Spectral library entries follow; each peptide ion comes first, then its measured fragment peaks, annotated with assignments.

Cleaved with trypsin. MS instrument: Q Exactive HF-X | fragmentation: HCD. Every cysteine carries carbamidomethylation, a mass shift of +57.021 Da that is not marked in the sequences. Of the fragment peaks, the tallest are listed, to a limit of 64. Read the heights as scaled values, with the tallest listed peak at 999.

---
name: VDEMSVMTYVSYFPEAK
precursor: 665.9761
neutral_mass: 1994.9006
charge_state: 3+
mass: [143.119,147.113,158.093,169.096,173.128,175.118,187.108,187.144,199.183,201.124,211.143,215.103,217.135,218.149,219.149,223.108,233.164,235.146,242.152,243.108,244.165,245.074,245.130,246.156,261.159,284.197,288.137,298.140,304.983,318.184,344.148,387.272,444.198,444.247,455.370,474.132,524.245,591.312,626.398,639.276,695.022,754.374,786.338,841.408,875.360,899.421,940.470,970.460,1069.523,1070.526,1104.515,1899.763]
int: [128,147,138,173,115,290,246,132,133,227,114,214,121,378,126,181,859,157,138,128,148,132,161,362,881,137,172,205,279,152,131,179,97,999,123,124,268,441,184,196,186,247,501,572,135,373,227,635,378,495,138,153]
label: [null,"y1",null,null,null,null,"a2",null,null,"y2-NH3",null,"b2",null,"y2",null,null,null,null,null,null,null,null,null,null,null,null,null,"int PEA",null,null,"b3",null,null,"y4",null,null,null,"y5",null,null,null,"y6",null,"y7","b8-H2O",null,"y8",null,null,null,null,null]
Estimated confidence: 0.99